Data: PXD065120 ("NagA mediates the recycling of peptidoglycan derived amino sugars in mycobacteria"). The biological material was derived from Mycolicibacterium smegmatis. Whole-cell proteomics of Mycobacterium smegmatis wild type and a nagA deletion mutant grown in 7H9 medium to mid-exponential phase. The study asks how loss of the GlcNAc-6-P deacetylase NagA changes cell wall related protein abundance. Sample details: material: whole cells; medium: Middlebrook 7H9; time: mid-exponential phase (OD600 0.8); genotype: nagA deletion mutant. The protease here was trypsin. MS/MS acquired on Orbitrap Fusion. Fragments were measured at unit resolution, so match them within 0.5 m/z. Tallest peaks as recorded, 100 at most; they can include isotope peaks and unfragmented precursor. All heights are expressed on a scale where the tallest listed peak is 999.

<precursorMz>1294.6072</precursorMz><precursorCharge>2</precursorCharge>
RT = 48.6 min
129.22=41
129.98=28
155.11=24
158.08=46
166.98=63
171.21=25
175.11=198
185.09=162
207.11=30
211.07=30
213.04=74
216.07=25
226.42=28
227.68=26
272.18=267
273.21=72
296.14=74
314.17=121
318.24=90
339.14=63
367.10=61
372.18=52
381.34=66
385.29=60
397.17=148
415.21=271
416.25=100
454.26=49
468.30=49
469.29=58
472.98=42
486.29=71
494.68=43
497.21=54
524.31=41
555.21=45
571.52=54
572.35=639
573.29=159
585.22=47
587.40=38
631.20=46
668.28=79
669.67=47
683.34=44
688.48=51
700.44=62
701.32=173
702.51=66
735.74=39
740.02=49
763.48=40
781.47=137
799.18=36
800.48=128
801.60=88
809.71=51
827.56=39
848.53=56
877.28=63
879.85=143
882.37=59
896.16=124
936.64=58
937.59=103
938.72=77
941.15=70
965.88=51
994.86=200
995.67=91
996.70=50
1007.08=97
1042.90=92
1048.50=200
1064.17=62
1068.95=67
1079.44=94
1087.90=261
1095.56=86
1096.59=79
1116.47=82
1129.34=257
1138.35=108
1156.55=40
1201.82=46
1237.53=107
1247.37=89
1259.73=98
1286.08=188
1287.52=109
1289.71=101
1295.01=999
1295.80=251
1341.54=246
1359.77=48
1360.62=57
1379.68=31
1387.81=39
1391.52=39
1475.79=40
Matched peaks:
175.11: y_1
486.29: y_4
800.48: y_7
1259.73: y_12
1387.81: y_13
879.85: y_17(2+)
994.86: y_20(2+)
158.08: y_1-17
468.30: y_4-18
469.29: y_4-17
367.10: b_4-18
Suggested sequence: APDTESTAGGSQVQESTAAEANTPLR
Confidence in the match: probable
Close rivals: none found
PTMs: none | Chemical formula: C104H170N32O45 | Calculated mass: 2587.1998 Da | Explained intensity: 11% | Backbone bonds with an ion: 7 of 25 | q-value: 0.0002 | Neutral mass: 2587.200 Da